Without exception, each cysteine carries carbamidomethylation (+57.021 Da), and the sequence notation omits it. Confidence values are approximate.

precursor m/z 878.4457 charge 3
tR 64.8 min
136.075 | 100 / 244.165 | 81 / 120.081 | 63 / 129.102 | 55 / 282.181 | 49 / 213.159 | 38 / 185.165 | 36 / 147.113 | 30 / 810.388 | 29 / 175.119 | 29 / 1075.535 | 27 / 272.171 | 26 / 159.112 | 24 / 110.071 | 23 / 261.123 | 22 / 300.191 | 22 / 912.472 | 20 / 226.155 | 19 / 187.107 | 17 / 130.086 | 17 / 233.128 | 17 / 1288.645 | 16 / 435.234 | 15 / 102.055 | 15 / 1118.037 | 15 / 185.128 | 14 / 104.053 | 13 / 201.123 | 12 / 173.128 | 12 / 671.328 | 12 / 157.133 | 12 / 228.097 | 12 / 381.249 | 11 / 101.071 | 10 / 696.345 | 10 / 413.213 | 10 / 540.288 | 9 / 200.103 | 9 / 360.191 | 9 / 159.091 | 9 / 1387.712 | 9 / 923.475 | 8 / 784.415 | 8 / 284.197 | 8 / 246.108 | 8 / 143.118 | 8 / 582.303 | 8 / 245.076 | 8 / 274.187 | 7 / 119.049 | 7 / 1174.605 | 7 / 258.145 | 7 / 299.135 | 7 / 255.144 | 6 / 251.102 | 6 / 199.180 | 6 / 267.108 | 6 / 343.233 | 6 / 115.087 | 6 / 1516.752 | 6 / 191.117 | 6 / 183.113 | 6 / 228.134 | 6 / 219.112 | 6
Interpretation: LVSVPYVGGNMEVNVYGAIMHEVR
P(correct): 0.99
Calculated mass: 2632.3142 Da
Share of listed intensity explained: 52%
Bond coverage: 14 of 23
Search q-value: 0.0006
Order not fixed by the main ion series: L1-V2, P5-M11, G17-A18, H21-E22
Assigned peaks: E immonium (102.06), M immonium (104.05), H immonium (110.07), Y immonium (136.08), int. AI-CO (157.13), int. VS-CO (159.11), y1+ (175.12), int. AI (185.13), a2+ (185.17), int. VS (187.11), b2+ (213.16), int. PY-CO (233.13), int. PY (261.12), int. HE (267.11), y2+ (274.19), b3-H2O+ (282.18), b3+ (300.19), int. VPY (360.19), b4-H2O+ (381.25), y4+ (540.29), y5+ (671.33), y6+ (784.42), y8+ (912.47), y9+ (1075.54), y20++ (1118.04), y10+ (1174.61), y11+ (1288.65), y12+ (1387.71), y13+ (1516.75)

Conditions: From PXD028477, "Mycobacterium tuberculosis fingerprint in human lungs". Organisms in this study: Homo sapiens and Mycobacterium tuberculosis H37Rv. Sample conditions: material: exhaled breath condensate; extract: total protein, trypsin digest. Proteolysis was carried out with trypsin. Measurements were performed with Q Exactive HF-X as the instrument.